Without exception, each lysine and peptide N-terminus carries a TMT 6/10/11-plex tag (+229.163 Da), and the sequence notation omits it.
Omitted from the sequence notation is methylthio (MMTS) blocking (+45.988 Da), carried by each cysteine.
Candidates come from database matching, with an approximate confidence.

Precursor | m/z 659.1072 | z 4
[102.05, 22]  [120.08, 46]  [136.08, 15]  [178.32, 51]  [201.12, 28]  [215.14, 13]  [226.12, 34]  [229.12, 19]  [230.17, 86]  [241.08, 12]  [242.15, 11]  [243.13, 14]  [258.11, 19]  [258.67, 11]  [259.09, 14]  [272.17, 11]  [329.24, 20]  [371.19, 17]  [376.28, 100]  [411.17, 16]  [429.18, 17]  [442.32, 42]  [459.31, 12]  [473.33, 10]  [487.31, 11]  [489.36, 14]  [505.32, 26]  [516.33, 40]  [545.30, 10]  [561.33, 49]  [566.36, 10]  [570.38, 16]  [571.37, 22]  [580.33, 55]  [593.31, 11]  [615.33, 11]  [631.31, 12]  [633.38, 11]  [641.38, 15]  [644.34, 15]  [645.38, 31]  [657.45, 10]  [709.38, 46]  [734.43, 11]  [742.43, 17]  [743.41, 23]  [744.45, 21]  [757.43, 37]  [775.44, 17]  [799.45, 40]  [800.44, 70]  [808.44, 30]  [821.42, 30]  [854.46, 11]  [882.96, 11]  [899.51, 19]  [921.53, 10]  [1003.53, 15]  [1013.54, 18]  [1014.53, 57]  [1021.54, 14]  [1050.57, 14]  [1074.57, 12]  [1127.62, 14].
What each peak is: 102.05 = immonium E, 230.17 = whole tag, 329.24 = b1, 371.19 = int(LQE), 376.28 = y1, 442.32 = b2, 459.31 = y2-CH4SO, 516.33 = y3-CH4SO, 571.37 = b3, 580.33 = y3, 645.38 = y4-CH4SO, 709.38 = y4, 743.41 = b5, 744.45 = y5-CH4SO, 800.44 = b6, 808.44 = y5, 899.51 = b7, 921.53 = y6, 1003.53 = y16++, 1014.53 = b8, 1050.57 = y7, 1127.62 = b9
Suggested sequence: VIQ[Deamidated]GDGVDINTLQEIVEGM[Oxidation]K
How sure: 90%
Modified residues: deamidation on Q3 and oxidation on M19
Formula: C108[13C]8H195N25[15N]2O39S
Calculated monoisotopic mass: 2632.4035 Da
Mass error: -1.5 ppm
Explained intensity: 50%
Bond coverage: 15 of 19
Neutral mass: 2632.400 Da
Order not shown by the fragments: N10-Q13, G18-M19

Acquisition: This sample is of Mus musculus origin. Conditions of this sample: strain: C57BL/6J; material: quadriceps muscle; extract: TiO2 phosphopeptide enrichment (acetyl-lysine flow-through); sex: male; mixed groups: young, aged, aged + Corylin, pooled reference. Digestion enzyme: trypsin. Acquired on Orbitrap Fusion Lumos.